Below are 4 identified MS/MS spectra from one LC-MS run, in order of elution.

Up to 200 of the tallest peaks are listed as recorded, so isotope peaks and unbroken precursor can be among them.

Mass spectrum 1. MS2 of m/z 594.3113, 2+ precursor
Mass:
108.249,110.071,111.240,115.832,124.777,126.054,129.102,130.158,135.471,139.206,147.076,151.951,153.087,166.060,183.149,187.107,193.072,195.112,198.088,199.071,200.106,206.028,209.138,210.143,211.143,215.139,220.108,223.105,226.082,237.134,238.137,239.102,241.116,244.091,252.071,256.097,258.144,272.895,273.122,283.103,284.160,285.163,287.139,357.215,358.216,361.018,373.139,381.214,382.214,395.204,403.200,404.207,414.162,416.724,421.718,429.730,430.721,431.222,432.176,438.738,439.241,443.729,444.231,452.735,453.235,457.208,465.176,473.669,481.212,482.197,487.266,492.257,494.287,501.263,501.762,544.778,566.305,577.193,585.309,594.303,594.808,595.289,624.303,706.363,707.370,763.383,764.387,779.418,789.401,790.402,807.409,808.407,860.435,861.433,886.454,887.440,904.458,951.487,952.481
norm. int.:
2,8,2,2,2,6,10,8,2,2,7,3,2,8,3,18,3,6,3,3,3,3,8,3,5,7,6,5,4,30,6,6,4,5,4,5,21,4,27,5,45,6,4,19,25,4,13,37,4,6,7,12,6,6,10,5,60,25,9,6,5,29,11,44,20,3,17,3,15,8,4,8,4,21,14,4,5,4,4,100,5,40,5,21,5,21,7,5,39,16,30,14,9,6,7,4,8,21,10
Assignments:
187.107 → y2
284.160 → y3
381.214 → y4
951.487 → y9
544.778 → y10 2+
237.134 → b2
494.287 → b4
706.363 → b6
807.409 → b7
404.207 → b7 2+
904.458 → b8
452.735 → b8 2+
501.263 → b9 2+
789.401 → b7-H2O
395.204 → b7-H2O 2+
886.454 → b8-H2O
887.440 → b8-NH3
443.729 → b8-H2O 2+
492.257 → b9-H2O 2+
209.138 → a2
779.418 → a7
585.309 → precursor-H2O 2+
195.112 → internal PP
110.071 → immonium H
210.143 → a2 iso1
238.137 → b2 iso1
285.163 → y3 iso1
444.231 → b8-H2O 2+ iso1
453.235 → b8 2+ iso1
501.762 → b9 2+ iso1
707.370 → b6 iso1
790.402 → b7-H2O iso1
808.407 → b7 iso1
Proposed sequence: VHTRPDTPPPA 0.98
Elemental formula: C52H82N16O16
Mass error: -1.2 ppm
Order not fixed by the main ion series: T3-R4, P5-D6, P10-A11

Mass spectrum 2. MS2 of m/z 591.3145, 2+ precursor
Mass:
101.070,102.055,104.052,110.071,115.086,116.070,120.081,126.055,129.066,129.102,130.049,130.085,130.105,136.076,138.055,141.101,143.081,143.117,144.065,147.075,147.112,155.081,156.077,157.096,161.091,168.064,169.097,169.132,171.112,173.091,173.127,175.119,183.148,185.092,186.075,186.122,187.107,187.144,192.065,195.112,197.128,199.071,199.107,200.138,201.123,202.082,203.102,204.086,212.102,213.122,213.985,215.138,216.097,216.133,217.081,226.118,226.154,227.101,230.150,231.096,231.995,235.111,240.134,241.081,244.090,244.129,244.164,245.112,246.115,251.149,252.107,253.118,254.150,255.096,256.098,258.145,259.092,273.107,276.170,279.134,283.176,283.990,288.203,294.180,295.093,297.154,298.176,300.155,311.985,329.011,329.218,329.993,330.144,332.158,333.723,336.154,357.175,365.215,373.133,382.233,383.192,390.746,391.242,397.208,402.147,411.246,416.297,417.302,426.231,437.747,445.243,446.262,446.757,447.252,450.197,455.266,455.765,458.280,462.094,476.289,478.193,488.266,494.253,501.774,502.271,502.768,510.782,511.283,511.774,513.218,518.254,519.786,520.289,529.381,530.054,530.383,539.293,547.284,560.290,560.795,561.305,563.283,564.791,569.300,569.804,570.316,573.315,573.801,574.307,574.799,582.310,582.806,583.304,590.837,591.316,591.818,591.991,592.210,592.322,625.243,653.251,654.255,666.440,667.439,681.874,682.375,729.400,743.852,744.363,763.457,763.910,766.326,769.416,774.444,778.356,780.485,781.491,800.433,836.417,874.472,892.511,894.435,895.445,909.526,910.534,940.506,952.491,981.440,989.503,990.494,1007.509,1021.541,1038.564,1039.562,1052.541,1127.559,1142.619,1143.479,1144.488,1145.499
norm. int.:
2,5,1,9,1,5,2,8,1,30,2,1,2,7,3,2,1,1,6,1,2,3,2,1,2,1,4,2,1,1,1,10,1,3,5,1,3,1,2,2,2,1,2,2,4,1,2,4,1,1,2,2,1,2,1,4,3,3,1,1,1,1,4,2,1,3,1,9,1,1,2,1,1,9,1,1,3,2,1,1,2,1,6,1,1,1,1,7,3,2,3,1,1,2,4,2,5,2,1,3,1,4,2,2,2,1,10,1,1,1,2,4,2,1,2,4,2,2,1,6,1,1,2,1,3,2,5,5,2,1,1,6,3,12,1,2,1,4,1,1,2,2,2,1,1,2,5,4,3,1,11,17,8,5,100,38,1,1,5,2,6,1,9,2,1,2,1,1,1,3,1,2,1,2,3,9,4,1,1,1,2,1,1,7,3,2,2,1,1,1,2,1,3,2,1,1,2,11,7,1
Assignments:
175.119 → y1
288.203 → y2
416.297 → y3
529.381 → y4
666.440 → y5
333.723 → y5 2+
780.485 → y6
390.746 → y6 2+
909.526 → y7
455.266 → y7 2+
1038.564 → y8
519.786 → y8 2+
144.065 → b1
273.107 → b2
402.147 → b3
653.251 → b5
894.435 → b7
1007.509 → b8
763.457 → y6-NH3
382.233 → y6-NH3 2+
446.262 → y7-H2O 2+
446.757 → y7-NH3 2+
1021.541 → y8-NH3
510.782 → y8-H2O 2+
255.096 → b2-H2O
989.503 → b8-H2O
990.494 → b8-NH3
116.070 → a1
245.112 → a2
582.310 → precursor-H2O 2+
582.806 → precursor-NH3 2+
591.316 → precursor 2+
216.097 → internal EN-CO
231.096 → internal EE-CO
241.081 → internal EE-H2O
244.090 → internal EN
251.149 → internal HL
252.107 → internal NH
259.092 → internal EE
373.133 → internal EEN
102.055 → immonium E
110.071 → immonium H
246.115 → a2 iso1
256.098 → b2-H2O iso1
417.302 → y3 iso1
455.765 → y7 2+ iso1
511.283 → y8-H2O 2+ iso1
520.289 → y8 2+ iso1
530.383 → y4 iso1
583.304 → precursor-NH3 2+ iso1
591.818 → precursor 2+ iso1
592.322 → precursor 2+ iso2
654.255 → b5 iso1
667.439 → y5 iso1
781.491 → y6 iso1
895.445 → b7 iso1
910.534 → y7 iso1
1039.562 → y8 iso1
Proposed sequence: [Acetyl]-TEENHLKLR 0.99
Elemental formula: C50H84N16O17
Mass error: -4.7 ppm
Order not fixed by the main ion series: none

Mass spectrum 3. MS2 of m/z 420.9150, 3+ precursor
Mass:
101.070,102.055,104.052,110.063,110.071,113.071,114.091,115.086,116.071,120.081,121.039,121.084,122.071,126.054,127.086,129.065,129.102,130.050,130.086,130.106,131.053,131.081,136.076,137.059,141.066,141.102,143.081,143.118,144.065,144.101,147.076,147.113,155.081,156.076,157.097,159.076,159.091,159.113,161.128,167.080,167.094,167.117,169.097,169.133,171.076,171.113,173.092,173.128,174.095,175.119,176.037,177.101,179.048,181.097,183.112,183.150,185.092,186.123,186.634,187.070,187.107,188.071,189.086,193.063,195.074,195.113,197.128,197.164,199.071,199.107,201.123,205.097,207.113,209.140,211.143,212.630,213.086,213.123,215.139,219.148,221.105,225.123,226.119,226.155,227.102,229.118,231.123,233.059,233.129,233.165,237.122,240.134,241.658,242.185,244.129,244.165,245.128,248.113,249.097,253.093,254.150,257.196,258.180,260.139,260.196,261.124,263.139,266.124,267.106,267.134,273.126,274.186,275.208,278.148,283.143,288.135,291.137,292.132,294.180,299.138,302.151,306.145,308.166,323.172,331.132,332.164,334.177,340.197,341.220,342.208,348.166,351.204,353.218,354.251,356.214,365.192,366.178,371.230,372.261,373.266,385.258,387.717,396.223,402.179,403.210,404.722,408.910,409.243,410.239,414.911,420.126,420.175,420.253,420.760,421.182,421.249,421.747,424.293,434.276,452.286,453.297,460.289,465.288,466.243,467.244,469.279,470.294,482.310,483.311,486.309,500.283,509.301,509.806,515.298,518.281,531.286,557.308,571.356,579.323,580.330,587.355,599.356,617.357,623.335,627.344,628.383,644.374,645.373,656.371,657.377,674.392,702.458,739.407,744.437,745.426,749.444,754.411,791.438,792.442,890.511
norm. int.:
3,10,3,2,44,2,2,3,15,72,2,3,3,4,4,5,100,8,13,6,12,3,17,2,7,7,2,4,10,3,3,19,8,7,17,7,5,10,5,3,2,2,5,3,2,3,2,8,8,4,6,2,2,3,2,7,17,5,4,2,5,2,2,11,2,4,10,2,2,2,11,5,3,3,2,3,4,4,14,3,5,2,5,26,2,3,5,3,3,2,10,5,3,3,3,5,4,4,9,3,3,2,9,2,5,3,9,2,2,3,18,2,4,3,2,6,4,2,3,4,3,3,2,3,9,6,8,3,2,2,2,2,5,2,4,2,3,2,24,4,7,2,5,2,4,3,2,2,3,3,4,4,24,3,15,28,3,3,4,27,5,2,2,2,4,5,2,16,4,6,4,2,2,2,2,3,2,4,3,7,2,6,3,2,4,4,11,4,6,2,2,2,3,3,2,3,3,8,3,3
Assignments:
147.113 → y1
275.208 → y2
372.261 → y3
186.634 → y3 2+
486.309 → y4
587.355 → y5
294.180 → y5 2+
644.374 → y6
791.438 → y7
396.223 → y7 2+
890.511 → y8
509.806 → y9 2+
371.230 → b3
470.294 → b4
674.392 → b6
129.102 → y1-H2O
130.086 → y1-NH3
257.196 → y2-H2O
258.180 → y2-NH3
354.251 → y3-H2O
469.279 → y4-NH3
627.344 → y6-NH3
225.123 → b2-H2O
353.218 → b3-H2O
452.286 → b4-H2O
599.356 → b5-H2O
656.371 → b6-H2O
102.055 → a1
215.139 → a2
414.911 → precursor-H2O 3+
288.135 → internal FGT-H2O
306.145 → internal FGT
340.197 → internal NPK
120.081 → immonium F
121.084 → immonium F iso1
130.106 → y1-H2O iso1
373.266 → y3 iso1
645.373 → y6 iso1
657.377 → b6-H2O iso1
792.442 → y7 iso1
Proposed sequence: ELKVFGTNPKK 0.99
Elemental formula: C58H97N15O16
Mass error: -0.5 ppm
Order not fixed by the main ion series: E1-L2

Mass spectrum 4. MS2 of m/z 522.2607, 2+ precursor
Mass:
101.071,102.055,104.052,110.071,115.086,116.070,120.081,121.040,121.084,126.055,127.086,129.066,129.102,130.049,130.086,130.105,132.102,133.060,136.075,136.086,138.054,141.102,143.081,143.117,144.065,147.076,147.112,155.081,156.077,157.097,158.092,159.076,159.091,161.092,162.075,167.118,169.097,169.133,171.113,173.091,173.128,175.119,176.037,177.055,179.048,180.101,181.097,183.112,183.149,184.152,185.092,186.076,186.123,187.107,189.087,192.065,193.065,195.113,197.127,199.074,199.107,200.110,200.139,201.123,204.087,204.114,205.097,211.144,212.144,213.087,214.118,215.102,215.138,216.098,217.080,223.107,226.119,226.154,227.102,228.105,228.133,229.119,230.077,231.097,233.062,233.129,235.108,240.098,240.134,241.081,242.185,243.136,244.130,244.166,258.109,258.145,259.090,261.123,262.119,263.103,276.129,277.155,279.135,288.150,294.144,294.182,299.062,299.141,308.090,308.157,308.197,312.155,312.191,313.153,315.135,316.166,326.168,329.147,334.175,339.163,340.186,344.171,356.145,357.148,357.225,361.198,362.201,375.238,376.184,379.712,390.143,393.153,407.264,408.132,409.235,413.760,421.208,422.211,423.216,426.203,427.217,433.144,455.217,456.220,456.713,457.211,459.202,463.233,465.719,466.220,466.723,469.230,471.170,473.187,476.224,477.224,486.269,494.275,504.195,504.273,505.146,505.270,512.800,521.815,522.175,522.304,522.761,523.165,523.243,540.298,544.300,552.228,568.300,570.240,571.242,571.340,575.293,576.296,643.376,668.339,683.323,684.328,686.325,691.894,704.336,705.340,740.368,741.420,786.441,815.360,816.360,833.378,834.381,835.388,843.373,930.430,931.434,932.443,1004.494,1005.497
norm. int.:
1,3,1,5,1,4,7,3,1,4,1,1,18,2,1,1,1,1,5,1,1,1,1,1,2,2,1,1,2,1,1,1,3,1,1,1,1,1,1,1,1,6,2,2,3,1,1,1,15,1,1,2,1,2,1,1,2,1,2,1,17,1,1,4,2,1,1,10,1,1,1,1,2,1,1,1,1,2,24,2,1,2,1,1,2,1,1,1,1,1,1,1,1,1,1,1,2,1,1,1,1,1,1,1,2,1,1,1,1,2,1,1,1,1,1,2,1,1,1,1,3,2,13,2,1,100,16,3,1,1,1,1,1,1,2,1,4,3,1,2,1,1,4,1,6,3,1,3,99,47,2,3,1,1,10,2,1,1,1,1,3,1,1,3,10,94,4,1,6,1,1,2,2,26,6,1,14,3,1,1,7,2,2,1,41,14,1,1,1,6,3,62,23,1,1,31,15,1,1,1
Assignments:
175.119 → y1
361.198 → y2
476.224 → y3
575.293 → y4
288.150 → y4 2+
704.336 → y5
833.378 → y6
930.430 → y7
465.719 → y7 2+
211.144 → b2
340.186 → b3
469.230 → b4
568.300 → b5
683.323 → b6
158.092 → y1-NH3
344.171 → y2-NH3
459.202 → y3-NH3
686.325 → y5-H2O
815.360 → y6-H2O
456.713 → y7-H2O 2+
183.149 → a2
312.191 → a3
540.298 → a5
187.107 → internal VD-CO
199.107 → internal PE-CO
201.123 → internal EV-CO
215.102 → internal VD
227.102 → internal PE
229.119 → internal EV
231.097 → internal EE-CO
241.081 → internal EE-H2O
259.090 → internal EE
356.145 → internal PEE
473.187 → internal EEVD
570.240 → internal PEEVD
102.055 → immonium E
159.091 → immonium W
184.152 → a2 iso1
200.110 → internal PE-CO iso1
228.105 → internal PE iso1
357.148 → internal PEE iso1
362.201 → y2 iso1
457.211 → y7-H2O 2+ iso1
466.220 → y7 2+ iso1
466.723 → y7 2+ iso2
477.224 → y3 iso1
571.242 → internal PEEVD iso1
576.296 → y4 iso1
684.328 → b6 iso1
705.340 → y5 iso1
816.360 → y6-H2O iso1
834.381 → y6 iso1
835.388 → y6 iso2
931.434 → y7 iso1
932.443 → y7 iso2
Proposed sequence: LPEEVDWR 0.95
Elemental formula: C47H70N12O15
Mass error: -1.4 ppm
Order not fixed by the main ion series: none

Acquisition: The sample derives from Diaphorina citri. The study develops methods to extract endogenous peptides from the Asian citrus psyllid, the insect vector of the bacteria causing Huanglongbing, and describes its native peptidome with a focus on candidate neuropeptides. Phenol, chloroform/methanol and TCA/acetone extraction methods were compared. Sample preparation did not include digestion with a protease. Data were collected on Orbitrap Fusion Lumos.